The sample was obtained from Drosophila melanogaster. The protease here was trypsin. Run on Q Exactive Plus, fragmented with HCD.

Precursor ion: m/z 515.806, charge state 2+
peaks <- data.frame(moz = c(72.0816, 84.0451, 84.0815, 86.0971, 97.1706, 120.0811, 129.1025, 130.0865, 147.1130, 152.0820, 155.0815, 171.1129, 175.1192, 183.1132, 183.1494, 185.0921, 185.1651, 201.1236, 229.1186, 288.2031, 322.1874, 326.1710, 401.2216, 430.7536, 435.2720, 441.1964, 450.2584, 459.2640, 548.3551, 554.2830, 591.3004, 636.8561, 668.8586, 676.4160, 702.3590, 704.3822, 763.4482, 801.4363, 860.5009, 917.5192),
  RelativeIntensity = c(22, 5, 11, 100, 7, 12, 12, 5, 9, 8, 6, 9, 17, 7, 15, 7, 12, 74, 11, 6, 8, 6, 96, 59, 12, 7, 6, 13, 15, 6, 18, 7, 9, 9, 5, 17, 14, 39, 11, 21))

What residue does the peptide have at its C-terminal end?
Arginine (R)

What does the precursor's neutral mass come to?
Neutral mass = 2 × (m/z − 1.00728) = 1029.597 Da.

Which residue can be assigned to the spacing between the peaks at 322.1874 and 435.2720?
Observed difference: 113.0846. Matching residue: leucine or isoleucine (L/I). Residue mass: 113.0841.

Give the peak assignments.
immonium L/I 86.0971, y7++ 430.7536, y8 917.5192, y1 175.1192, y4 548.3551, y6 763.4482, y8++ 459.2640, y3 435.2720, immonium F 120.0811, y7 860.5009, y5 676.4160, b2 171.1129, y2 322.1874, internal PS 185.0921, y8-H2O++ 450.2584, internal GP 155.0815, immonium Q-NH3 84.0451

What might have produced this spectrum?
IGPSQILFR, 99%

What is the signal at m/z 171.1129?
It is b2 at m/z 171.1129: the first 2 residues (IG), charge 1+.

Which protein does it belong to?
Myosin heavy chain-like, isoform B (Mhcl, Q8INC3), residues 1297 to 1305.

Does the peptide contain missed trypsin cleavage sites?
No site was missed.

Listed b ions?
b2.